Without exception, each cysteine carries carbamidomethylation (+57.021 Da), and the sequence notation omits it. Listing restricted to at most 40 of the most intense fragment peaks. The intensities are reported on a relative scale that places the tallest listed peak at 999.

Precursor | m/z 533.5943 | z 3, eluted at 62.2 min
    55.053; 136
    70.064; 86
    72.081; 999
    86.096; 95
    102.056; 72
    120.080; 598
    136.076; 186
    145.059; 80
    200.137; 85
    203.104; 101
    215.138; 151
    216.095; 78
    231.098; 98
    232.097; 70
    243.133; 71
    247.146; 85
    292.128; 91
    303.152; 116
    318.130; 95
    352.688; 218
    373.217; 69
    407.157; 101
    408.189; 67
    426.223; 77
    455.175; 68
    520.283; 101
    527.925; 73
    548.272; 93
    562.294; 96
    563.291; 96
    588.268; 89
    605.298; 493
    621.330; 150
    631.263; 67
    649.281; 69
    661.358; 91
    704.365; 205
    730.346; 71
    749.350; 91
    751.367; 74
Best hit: ELYQDVFVGDK[Carbamyl]SR, probability 0.80
Annotated peaks: {"72.08": "immonium V", "86.10": "immonium L/I", "102.06": "a1+", "120.08": "immonium F", "136.08": "immonium Y", "215.14": "a2+", "243.13": "b2+", "292.13": "int YQ", "303.15": "y5++", "352.69": "y6++", "407.16": "int YQD", "426.22": "y7++", "527.93": "parent-NH3+++", "548.27": "y4+", "588.27": "y5-NH3+", "605.30": "y5+", "631.26": "b5-H2O+", "649.28": "b5+", "704.37": "y6+", "730.35": "b6-H2O+"}

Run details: Organism(s): Haloferax mediterranei ATCC 33500. Sample details: strain: R-4 (ATCC 33500); material: membrane fraction (detergent micelles); genotype: wild type; treatment: anaerobic with 50 mM nitrate (denitrifying); time: 6 days anaerobic incubation; medium: 20% salt water with 0.5% yeast extract; extract: Triton X-100 solubilised membrane proteins; method: reversed-phase peptide LC, positive ESI QTOF, Auto MS/MS. Protein digestion was performed with trypsin. Note that fragmentation was by CID.